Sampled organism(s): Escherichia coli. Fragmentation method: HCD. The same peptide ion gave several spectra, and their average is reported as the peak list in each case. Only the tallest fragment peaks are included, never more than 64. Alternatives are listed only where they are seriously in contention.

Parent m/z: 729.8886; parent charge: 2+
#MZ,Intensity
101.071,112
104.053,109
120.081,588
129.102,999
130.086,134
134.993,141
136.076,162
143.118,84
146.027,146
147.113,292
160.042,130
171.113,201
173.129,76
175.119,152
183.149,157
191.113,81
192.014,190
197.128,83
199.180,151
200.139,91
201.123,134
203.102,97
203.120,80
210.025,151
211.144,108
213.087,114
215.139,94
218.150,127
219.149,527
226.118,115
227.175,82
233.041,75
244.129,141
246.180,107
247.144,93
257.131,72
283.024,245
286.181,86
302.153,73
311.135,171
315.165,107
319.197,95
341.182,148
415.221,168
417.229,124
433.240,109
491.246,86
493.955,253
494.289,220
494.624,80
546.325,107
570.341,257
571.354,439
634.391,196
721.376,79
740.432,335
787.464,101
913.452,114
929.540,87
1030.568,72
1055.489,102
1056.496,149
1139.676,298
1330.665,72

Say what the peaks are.
Imm-Q: 101.071
y1-18: 129.102
y1-17: 130.086
y1: 147.113
b2: 200.139
y2-17: 201.123
y2: 218.150
b3: 315.165
y3: 319.197
y4: 433.240
y5: 546.325
precursor-17(2+): 721.376
y7: 787.464
b8: 913.452
y9: 1030.568
y12: 1330.665

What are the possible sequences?
KADNGWLQLNTAK
Reliability: confident, 99%

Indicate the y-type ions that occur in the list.
y1, y2, y3, y4, y5, y7, y9 and y12.

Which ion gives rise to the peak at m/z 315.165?
It is b3 at m/z 315.165: the first 3 residues (KAD), charge 1+.

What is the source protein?
5-hydroxyisourate hydrolase (hiuH, P76341), residues 52 to 64.